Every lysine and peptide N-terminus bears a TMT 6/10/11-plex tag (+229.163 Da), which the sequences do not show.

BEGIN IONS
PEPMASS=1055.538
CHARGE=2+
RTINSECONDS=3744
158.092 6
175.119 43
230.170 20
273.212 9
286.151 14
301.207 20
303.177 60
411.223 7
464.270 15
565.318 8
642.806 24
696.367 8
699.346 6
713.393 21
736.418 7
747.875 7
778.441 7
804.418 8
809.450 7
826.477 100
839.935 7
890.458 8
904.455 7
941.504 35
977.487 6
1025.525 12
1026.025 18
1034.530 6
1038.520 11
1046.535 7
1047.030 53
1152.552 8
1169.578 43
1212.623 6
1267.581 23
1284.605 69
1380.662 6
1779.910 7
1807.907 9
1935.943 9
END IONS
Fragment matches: y1 (175.12), y2 (303.18), y6 (713.39), y7 (826.48), y8 (941.50), b1 (301.21), b2 (464.27), b3 (565.32), b5 (778.44), b8 (1169.58), b9 (1284.61), b9^2+ (642.81), b10^2+ (699.35), b11^2+ (747.88), b12^2+ (804.42), b13^2+ (839.94), b14 (1807.91), b14^2+ (904.46), y1-NH3 (158.09), y2-NH3 (286.15), y6-NH3 (696.37), y7-NH3 (809.45), y9-H2O (1038.52), b6-NH3 (890.46), b8-NH3 (1152.55), b9-NH3 (1267.58), b10-NH3 (1380.66), a1 (273.21), a14 (1779.91), precursor-H2O^2+ (1046.54), precursor-NH3^2+ (1047.03), PLAE internal (411.22), intact tag (230.17)
Interpretation: AYTGREFDDLPLAEQR (0.99)
Modified residues: only the fixed ones
Chemical formula: C90[13C]4H145N24[15N]O30
Matched intensity: 91%
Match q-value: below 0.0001
From protein: Calcium-transporting ATPase (ATP2A1, A0A5F5PZQ9)
Protein positions: 651-666
Protein's organism: Equus caballus

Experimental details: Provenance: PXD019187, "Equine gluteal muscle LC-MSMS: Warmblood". Taxon: Equus caballus. Sample conditions: strain: Warmblood; material: gluteus medius muscle; mixed groups: myofibrillar myopathy and control horses in one TMT10 set; extract: RIPA buffer protein extract, tryptic peptides. Proteins were proteolysed with trypsin. What were the spectra measured on? Q Exactive HF.